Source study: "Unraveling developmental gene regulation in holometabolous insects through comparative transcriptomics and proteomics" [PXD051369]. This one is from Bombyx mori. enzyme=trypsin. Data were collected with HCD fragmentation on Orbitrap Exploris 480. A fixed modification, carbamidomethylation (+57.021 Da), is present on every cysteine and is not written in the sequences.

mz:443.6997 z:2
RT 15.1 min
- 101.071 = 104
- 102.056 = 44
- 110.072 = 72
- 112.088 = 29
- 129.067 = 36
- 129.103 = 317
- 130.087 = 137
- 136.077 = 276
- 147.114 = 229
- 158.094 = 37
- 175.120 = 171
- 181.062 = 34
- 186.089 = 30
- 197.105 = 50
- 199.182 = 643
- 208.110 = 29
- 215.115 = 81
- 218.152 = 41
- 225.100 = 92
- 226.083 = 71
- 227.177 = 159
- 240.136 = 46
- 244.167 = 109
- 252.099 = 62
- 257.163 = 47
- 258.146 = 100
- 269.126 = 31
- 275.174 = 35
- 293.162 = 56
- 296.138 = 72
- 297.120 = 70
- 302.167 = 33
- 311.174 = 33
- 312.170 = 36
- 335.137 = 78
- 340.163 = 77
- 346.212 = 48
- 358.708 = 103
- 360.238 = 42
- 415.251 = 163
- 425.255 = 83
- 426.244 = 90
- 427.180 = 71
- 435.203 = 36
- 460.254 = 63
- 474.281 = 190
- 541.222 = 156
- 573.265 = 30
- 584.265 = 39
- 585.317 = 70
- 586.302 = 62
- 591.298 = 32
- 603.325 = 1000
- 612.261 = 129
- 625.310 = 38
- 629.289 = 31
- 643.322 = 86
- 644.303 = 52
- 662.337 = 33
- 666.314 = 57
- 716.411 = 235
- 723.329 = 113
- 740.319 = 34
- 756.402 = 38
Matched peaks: 175.120 y1, 666.314 y6, 723.329 y7, 158.094 y1-17, 102.056 imm(E), 112.088 imm(R-17), 136.077 imm(Y)
Call: YGSSSTER - 90%
Mods: none
Molecular formula: C35H55N11O16
Theoretical neutral mass: 885.3828 Da
Precursor mass error: +2.3 ppm
Matched intensity: 11%
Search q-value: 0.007
Protein match: Uncharacterized protein (A0A8R1WJ16)
Measured neutral mass: 885.385 Da